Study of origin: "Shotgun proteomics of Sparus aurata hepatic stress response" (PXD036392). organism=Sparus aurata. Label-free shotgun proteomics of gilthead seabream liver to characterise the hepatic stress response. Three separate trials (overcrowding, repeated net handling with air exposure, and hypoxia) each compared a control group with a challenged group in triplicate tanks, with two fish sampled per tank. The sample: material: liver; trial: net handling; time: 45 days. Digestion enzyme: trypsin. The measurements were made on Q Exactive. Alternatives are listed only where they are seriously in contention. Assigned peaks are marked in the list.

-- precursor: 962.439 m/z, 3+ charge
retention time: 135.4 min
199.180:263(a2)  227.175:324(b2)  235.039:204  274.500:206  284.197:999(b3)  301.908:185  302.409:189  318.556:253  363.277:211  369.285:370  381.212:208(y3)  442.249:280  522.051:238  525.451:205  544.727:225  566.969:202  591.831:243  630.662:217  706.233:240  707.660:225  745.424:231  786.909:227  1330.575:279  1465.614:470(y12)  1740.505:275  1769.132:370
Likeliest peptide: ILGIVENMSGFVC[+57.0215]PHC[+57.0215]SEC[+57.0215]SNIFSK, low
Precursor neutral mass: 2884.295 Da